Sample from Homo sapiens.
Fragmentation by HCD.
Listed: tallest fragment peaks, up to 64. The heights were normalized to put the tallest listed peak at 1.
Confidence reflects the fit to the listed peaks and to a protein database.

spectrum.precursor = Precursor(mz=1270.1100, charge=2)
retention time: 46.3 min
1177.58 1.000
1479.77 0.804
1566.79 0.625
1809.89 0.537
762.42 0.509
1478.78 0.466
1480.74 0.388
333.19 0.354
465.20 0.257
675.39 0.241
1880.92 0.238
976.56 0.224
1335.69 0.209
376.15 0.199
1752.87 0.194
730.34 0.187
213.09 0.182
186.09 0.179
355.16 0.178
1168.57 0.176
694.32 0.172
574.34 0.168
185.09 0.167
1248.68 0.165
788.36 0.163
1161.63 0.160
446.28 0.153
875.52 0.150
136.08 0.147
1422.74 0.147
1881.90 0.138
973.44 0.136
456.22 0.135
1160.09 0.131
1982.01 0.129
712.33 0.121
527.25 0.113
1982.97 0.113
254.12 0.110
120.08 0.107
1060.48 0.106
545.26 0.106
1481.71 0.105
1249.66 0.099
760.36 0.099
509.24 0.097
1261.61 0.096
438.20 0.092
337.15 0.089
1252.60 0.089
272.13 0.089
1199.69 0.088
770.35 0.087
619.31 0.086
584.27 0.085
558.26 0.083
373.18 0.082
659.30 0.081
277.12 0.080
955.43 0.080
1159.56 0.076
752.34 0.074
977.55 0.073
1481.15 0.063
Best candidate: GQPSSTTAGWSGSSSGQTLSTQLWK (99%)
PTMs: none
Elemental formula: C108H167N31O40
From protein: Stromal membrane-associated protein 1 (SMAP1, Q8IYB5)
Species: Homo sapiens
Observed mass: 2538.205 Da
Order taken from the database: G1-Q2, P3-T6, G16-Q17, W24-K25
Peak assignments:
333.19: y2
446.28: y3
574.34: y4
675.39: y5
762.42: y6
875.52: y7
976.56: y8
1161.63: y10
1248.68: y11
1335.69: y12
1422.74: y13
1479.77: y14
1566.79: y15
1752.87: y16
1809.89: y17
1880.92: y18
1982.01: y19
1177.58: y23++
186.09: b2
558.26: b6
659.30: b7
730.34: b8
973.44: b10
1060.48: b11
1168.57: y23-H2O++
712.33: b8-H2O
770.35: b9-NH3
955.43: b10-H2O
1261.61: precursor-NH3++
185.09: internal PS
254.12: internal PSS-H2O
272.13: internal PSS
373.18: internal PSST
545.26: internal PSSTTA